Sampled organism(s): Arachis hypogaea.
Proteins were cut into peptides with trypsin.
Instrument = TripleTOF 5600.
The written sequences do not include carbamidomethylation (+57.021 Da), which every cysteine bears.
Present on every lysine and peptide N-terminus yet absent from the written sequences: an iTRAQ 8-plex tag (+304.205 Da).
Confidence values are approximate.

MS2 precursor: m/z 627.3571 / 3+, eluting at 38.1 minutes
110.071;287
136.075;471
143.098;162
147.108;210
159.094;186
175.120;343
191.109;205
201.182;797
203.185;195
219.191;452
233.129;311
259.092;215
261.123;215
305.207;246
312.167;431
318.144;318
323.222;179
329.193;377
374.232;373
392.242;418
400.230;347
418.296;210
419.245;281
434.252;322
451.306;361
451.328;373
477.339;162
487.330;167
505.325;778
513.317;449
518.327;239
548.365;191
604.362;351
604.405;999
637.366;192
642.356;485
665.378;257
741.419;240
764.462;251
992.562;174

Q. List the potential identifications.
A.
1) SIVPYGAFVEIAPGR (99%)

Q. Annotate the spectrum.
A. 175.120 = y1+, 329.193 = y3+, 400.230 = y4+, 513.317 = y5+, 642.356 = y6+, 741.419 = y7+, 392.242 = b1+, 505.325 = b2+, 604.405 = b3+, 992.562 = b7+, 312.167 = y3-NH3+, 477.339 = a2+, 233.129 = internal-PY-CO, 261.123 = internal-PY, 318.144 = internal-PYG, 136.075 = imm(Y)